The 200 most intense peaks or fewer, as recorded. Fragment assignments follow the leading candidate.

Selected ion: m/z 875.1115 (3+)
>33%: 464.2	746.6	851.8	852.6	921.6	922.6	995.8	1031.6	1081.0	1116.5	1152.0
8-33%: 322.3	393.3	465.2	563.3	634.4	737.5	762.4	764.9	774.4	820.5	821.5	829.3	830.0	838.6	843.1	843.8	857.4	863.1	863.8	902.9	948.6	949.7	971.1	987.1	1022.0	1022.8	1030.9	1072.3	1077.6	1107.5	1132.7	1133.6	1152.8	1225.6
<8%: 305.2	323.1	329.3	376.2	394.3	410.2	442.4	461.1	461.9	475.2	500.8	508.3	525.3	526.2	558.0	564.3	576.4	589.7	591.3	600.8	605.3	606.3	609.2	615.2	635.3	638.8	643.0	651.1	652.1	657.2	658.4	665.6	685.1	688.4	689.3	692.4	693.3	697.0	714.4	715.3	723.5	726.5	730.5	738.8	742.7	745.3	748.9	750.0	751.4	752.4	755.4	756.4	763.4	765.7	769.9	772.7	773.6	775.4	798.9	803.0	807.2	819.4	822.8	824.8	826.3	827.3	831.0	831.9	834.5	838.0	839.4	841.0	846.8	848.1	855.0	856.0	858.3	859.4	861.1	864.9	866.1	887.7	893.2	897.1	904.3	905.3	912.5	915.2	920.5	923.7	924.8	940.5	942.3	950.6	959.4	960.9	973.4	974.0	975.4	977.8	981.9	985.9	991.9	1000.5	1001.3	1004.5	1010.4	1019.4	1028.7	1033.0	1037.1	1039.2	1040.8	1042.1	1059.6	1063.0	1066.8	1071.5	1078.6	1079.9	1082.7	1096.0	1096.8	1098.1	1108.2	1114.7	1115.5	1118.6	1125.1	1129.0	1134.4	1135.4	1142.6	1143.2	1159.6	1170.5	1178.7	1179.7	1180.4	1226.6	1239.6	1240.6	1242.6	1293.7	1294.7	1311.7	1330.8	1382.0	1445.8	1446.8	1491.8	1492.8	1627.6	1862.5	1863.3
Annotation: 322.3 -> y(2) +FR; 393.3 -> y(3) +A; 464.2 -> y(4) +A; 563.3 -> y(5) +V; 634.4 -> y(6) +A; 762.4 -> y(7) +Q; 948.6 -> y(9) +AD; 1077.6 -> y(10) +E; 1178.7 -> y(11) +T; 1293.7 -> y(12) +D; 1491.8 -> y(14) +PT; 746.6 -> y(14)^2; 851.8 -> y(16)^2 +PN; 329.3 -> b(1) +[+229.1629]-V; 442.4 -> b(2) +L; 820.5 -> b(6); 921.6 -> b(7) +T; 1132.7 -> b(9) +PN; 1330.8 -> b(11) +PT; 1445.8 -> b(12) +D; 838.6 -> b(14)^2 +TE; 995.8 -> b(17)^2 +ADQ; 1030.9 -> b(18)^2 +A; 1081.0 -> b(19)^2 +V; 1116.5 -> b(20)^2 +A; 1152.0 -> b(21)^2 +A; 1225.6 -> b(22)^2 +F; 737.5 -> y(14)-H2O^2; 843.1 -> y(16)-H2O^2; 764.9 -> b(13)-H2O^2; 1022.0 -> b(18)-H2O^2; 394.3 -> y(3) iso1; 465.2 -> y(4) iso1; 564.3 -> y(5) iso1; 635.3 -> y(6) iso1; 763.4 -> y(7) iso1; 821.5 -> b(6) iso1; 922.6 -> b(7) iso1; 949.7 -> y(9) iso1; 1078.6 -> y(10) iso1; 1133.6 -> b(9) iso1; 1179.7 -> y(11) iso1; 1492.8 -> y(14) iso1
Ranking:
- [+229.1629]-VLYSGATPNPTDTEADQAVAAFR - 0.99
Mods: a TMT 6/10/11-plex tag on the N-terminus
Calculated mass: 2622.3129 Da
Bond coverage: 16 of 22
Source protein: Long-chain primary alcohol dehydrogenase AdhA (PAPYR_3614, A0ABQ8UM26)
Location: 89-111
Species: Paratrimastix pyriformis
Precursor neutral mass: 2622.313 Da
Order not fixed by the main ion series: Y3-A6, P8-N9, P10-T11, A15-D16

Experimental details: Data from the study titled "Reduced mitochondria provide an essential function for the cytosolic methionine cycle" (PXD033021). The sample originates from Paratrimastix pyriformis. Sample details: material: cells; tmt channels: differential centrifugation subcellular fractions (LOPIT). enzyme=trypsin. Instrument: Orbitrap Fusion (fragmentation by CID). The fragment scans are low resolution (about ±0.5 m/z).